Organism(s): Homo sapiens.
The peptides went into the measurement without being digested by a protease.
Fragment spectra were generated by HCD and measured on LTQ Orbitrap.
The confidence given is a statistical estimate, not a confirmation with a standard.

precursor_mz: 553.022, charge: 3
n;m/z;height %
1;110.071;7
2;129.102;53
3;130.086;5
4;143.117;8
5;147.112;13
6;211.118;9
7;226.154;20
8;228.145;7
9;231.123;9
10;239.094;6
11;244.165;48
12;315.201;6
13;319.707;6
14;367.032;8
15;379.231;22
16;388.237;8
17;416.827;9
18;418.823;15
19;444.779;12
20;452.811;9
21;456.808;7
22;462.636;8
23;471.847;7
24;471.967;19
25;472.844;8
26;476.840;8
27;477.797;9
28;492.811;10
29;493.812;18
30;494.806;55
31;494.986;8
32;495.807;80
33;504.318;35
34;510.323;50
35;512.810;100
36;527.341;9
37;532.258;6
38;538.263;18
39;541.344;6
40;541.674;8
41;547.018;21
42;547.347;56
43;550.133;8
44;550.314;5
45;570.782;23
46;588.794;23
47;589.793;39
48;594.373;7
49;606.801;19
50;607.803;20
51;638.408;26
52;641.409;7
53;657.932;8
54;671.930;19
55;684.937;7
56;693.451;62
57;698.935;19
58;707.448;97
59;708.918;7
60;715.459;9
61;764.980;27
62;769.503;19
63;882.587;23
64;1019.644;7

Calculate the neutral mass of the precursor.
1656.044 Da, found by subtracting 1.00728 from the m/z and multiplying the difference by 3.

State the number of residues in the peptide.
15 residues.

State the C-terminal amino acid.
Lysine, i.e. K.

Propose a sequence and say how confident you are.
1. ARGPKKHLKRVAAPK, probability 0.99

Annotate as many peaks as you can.
y1 at 147.112, y2 at 244.165, y3 at 315.201, y6 at 641.409, y7 at 769.503, y8 at 882.587, y9 at 1019.644, y13++ at 715.459, b2 at 228.145, b6 at 638.408, b6++ at 319.707, b7++ at 388.237, b8++ at 444.779, b12++ at 671.930, b13++ at 707.448, y1-H2O at 129.102, y1-NH3 at 130.086, y2-H2O at 226.154, b2-NH3 at 211.118, b7-H2O++ at 379.231, b13-NH3++ at 698.935, precursor-H2O+++ at 547.018, precursor-NH3+++ at 547.347, immonium H at 110.071

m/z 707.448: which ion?
The signal at m/z 707.448 corresponds to b13++, namely the first 13 residues (ARGPKKHLKRVAA), charge 2+.

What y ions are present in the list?
y1, y2, y3, y6, y7, y8, y9 and y13.